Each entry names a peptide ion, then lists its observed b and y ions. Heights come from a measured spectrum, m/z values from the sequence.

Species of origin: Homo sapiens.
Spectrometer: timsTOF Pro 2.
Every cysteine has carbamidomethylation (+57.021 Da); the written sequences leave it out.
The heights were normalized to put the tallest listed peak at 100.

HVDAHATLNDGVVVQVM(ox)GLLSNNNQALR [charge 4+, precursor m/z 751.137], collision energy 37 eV
316.151 -- 27 (b6++);
352.162 -- 23 (b3+);
366.675 -- 45 (b7++);
423.199 -- 8 (b4+);
423.217 -- 17 (b8++);
487.299 -- 33 (y4+);
515.275 -- 34 (y9++);
537.752 -- 25 (b10++);
560.258 -- 25 (b5+);
566.263 -- 98 (b11++);
601.342 -- 19 (y5+);
615.797 -- 100 (b12++);
631.295 -- 37 (b6+);
665.331 -- 42 (b13++);
673.846 -- 42 (y12++);
714.865 -- 29 (b14++);
715.385 -- 51 (y6+);
732.342 -- 19 (b7+);
778.894 -- 47 (b15++);
828.429 -- 15 (b16++);
829.427 -- 7 (y7+);
845.426 -- 29 (b8+);
901.946 -- 24 (b17++);
916.460 -- 26 (y8+);
1029.544 -- 25 (y9+);
1074.496 -- 17 (b10+);
1131.518 -- 15 (b11+);
1199.649 -- 23 (y11+)

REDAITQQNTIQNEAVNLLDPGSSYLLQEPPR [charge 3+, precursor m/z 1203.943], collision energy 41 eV
286.151 -- 86 (b2+);
369.224 -- 82 (y3+);
472.215 -- 54 (b4+);
498.267 -- 100 (y4+);
585.299 -- 66 (b5+);
626.326 -- 80 (y5+);
672.351 -- 77 (y12++);
686.347 -- 39 (b6+);
729.865 -- 93 (y13++);
739.410 -- 39 (y6+);
756.874 -- 48 (b13++);
786.407 -- 96 (y14++);
814.405 -- 50 (b7+);
821.395 -- 80 (b14++);
852.494 -- 41 (y7+);
856.914 -- 75 (b15++);
899.970 -- 18 (y16++);
906.448 -- 100 (b16++);
949.505 -- 80 (y17++);
963.469 -- 45 (b17++);
1015.557 -- 20 (y8+);
1020.011 -- 18 (b18++);
1076.553 -- 57 (b19++);
1134.067 -- 36 (b20++);
1157.555 -- 45 (b10+);
1170.595 -- 96 (y21++);
1182.593 -- 20 (b21++);
1211.104 -- 62 (b22++);
1246.643 -- 64 (y11+);
1270.639 -- 68 (b11+);
1343.695 -- 21 (y12+);
1379.668 -- 20 (b25++);
1458.722 -- 43 (y13+)

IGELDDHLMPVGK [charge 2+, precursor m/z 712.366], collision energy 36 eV
300.155 -- 99 (b3+);
303.203 -- 57 (y3+);
400.255 -- 100 (y4+);
413.239 -- 30 (b4+);
531.296 -- 72 (y5+);
643.293 -- 43 (b6+);
644.380 -- 53 (y6+);
780.352 -- 13 (b7+);
781.439 -- 40 (y7+);
893.436 -- 30 (b8+);
896.466 -- 11 (y8+);
1011.493 -- 33 (y9+);
1024.477 -- 13 (b9+)

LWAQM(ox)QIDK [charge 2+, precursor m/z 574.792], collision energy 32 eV
262.140 -- 15 (y2+);
300.171 -- 65 (b2+);
371.208 -- 31 (b3+);
375.224 -- 15 (y3+);
499.266 -- 60 (b4+);
503.282 -- 100 (y4+);
646.302 -- 81 (b5+);
650.318 -- 35 (y5+);
774.360 -- 42 (b6+);
778.376 -- 53 (y6+);
849.413 -- 93 (y7+);
1035.493 -- 50 (y8+)

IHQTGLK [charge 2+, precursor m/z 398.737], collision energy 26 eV
251.150 -- 44 (b2+);
260.197 -- 26 (y2+);
317.218 -- 34 (y3+);
379.209 -- 20 (b3+);
418.266 -- 43 (y4+);
480.257 -- 46 (b4+);
537.278 -- 66 (b5+);
546.325 -- 31 (y5+);
650.362 -- 27 (b6+);
683.383 -- 100 (y6+)

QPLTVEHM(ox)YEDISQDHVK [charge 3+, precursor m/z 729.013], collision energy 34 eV
357.182 -- 33 (y6++);
383.240 -- 44 (y3+);
413.725 -- 80 (y7++);
471.238 -- 48 (y8++);
498.267 -- 41 (y4+);
535.759 -- 100 (y9++);
617.291 -- 66 (y10++);
622.784 -- 78 (b10++);
626.326 -- 16 (y5+);
690.809 -- 78 (y11++);
713.358 -- 61 (y6+);
759.338 -- 73 (y12++);
823.859 -- 41 (y13++);
826.442 -- 34 (y7+);
873.394 -- 36 (y14++);
923.917 -- 17 (y15++);
941.469 -- 83 (y8+);
952.456 -- 42 (b8+);
980.459 -- 64 (y16++);
1070.511 -- 53 (y9+);
1233.575 -- 17 (y10+)

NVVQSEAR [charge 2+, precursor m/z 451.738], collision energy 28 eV
214.119 -- 19 (b2+);
246.156 -- 29 (y2+);
313.187 -- 44 (b3+);
375.199 -- 6 (y3+);
462.231 -- 16 (y4+);
528.278 -- 17 (b5+);
590.289 -- 58 (y5+);
689.358 -- 100 (y6+);
788.426 -- 6 (y7+)

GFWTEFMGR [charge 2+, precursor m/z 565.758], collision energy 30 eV
510.249 -- 65 (y4+);
639.292 -- 100 (y5+);
740.340 -- 58 (y6+);
768.335 -- 65 (b6+);
926.419 -- 15 (y7+)

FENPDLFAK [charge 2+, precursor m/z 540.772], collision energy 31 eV
277.118 -- 74 (b2+);
365.218 -- 56 (y3+);
391.161 -- 74 (b3+);
478.302 -- 100 (y4+);
593.329 -- 46 (y5+);
690.382 -- 88 (y6+);
804.425 -- 96 (y7+);
933.468 -- 18 (y8+)

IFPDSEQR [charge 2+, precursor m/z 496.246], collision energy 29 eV
261.160 -- 7 (b2+);
303.178 -- 34 (y2+);
432.220 -- 31 (y3+);
519.252 -- 69 (y4+);
634.279 -- 38 (y5+);
731.332 -- 100 (y6+);
878.400 -- 17 (y7+)

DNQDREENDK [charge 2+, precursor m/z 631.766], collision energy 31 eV
230.077 -- 100 (b2+);
358.136 -- 87 (b3+);
376.183 -- 58 (y3+);
505.225 -- 29 (y4+);
790.369 -- 100 (y6+);
887.349 -- 58 (b7+);
1001.392 -- 29 (b8+);
1116.419 -- 55 (b9+)